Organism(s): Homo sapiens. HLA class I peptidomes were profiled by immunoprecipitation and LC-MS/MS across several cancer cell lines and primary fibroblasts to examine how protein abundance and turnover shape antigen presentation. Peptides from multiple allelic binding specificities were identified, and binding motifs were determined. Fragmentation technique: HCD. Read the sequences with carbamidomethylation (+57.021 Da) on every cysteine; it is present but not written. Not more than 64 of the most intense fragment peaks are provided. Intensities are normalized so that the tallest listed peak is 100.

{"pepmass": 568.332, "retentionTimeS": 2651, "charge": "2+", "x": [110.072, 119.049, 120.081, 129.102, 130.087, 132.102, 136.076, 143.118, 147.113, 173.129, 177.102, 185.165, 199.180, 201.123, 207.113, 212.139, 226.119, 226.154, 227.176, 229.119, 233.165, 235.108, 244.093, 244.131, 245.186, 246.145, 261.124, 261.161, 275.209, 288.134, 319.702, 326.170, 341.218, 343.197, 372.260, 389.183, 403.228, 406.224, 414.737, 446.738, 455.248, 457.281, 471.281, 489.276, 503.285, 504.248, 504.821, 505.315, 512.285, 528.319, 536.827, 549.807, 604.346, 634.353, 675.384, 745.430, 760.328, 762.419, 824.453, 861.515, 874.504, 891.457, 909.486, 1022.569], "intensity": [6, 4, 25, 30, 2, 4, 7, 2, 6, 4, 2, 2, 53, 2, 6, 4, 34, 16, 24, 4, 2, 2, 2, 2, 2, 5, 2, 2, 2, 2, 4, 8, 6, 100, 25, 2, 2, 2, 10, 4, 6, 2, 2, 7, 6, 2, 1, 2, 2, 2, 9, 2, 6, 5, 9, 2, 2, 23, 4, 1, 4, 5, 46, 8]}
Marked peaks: y1+ +K 147.113, y2+ +K 275.209, y3+ +P 372.260, y5+ +TM 604.346, y6+ +A 675.384, y7+ +S 762.419, y8+ +F 909.486, y8++ 455.248, y9+ +L 1022.569, b2+ +LL 227.176, y1-H2O+ 129.102, y1-NH3+ 130.087, y8-NH3++ 446.738, a2+ 199.180, int(FS-CO) 207.113, int(PK) 226.154, int(LF-CO) 233.165, int(FS) 235.108, int(LF) 261.161, imm(F) 120.081
ID: LLFSATMPKK
Certainty: 99%
Molecular formula: C53H90N12O13S
Monoisotopic mass: 1134.6471 Da
Share of listed intensity explained: 51%
Bonds covered: 8 of 9
Protein: Probable ATP-dependent RNA helicase DDX41 (DDX41, Q9UJV9)
Location: 372-381
Organism: Homo sapiens
Observed mass: 1134.649 Da